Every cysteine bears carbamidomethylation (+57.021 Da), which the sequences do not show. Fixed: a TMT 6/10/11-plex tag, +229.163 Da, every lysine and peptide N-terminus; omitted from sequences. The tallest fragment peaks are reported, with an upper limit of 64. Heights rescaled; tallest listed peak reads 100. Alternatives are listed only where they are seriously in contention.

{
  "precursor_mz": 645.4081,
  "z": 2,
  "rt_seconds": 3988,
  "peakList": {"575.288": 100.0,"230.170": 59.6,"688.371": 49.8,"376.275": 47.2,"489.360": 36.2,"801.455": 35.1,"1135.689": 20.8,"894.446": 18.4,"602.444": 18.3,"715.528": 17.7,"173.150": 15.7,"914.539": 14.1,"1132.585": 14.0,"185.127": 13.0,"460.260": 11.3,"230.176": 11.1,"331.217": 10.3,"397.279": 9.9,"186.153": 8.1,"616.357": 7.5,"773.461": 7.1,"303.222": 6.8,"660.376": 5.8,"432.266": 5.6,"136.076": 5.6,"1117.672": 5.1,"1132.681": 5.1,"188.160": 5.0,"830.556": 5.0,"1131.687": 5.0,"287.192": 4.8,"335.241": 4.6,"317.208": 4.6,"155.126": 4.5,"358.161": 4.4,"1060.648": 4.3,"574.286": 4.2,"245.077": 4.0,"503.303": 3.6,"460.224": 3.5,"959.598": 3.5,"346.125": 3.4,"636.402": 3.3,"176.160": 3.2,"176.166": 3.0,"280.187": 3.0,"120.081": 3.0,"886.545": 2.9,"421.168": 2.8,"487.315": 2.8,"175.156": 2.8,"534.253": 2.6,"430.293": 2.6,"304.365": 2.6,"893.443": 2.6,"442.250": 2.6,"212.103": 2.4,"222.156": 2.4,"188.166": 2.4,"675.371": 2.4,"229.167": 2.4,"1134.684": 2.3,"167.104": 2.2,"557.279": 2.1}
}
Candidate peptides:
  TEDIIIK (70%)
  TEDILLK (25%)
Measured neutral mass: 1288.802 Da
Labelled peaks under the best match: 376.28 (y(1) +K), 489.36 (y(2) +I), 602.44 (y(3) +I), 715.53 (y(4) +I), 830.56 (y(5) +D), 959.60 (y(6) +E), 331.22 (b(1) +T), 460.26 (b(2) +E), 575.29 (b(3) +D), 688.37 (b(4) +I), 801.46 (b(5) +I), 914.54 (b(6) +I), 442.25 (b(2)-18), 557.28 (b(3)-18), 303.22 (a(1)), 432.27 (a(2)), 660.38 (a(4)), 773.46 (a(5)), 886.55 (a(6)), 636.40 (precursor-18^2), 245.08 (int. ED), 358.16 (int. EDI), 230.17 (tag ion)

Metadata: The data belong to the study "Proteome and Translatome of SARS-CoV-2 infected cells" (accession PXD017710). Organism of origin: Homo sapiens. Experimental condition: run type: fraction series; material: cells; fraction: 3. The digesting enzyme was trypsin. For these measurements the instrument was Q Exactive HF and fragmentation was done by HCD.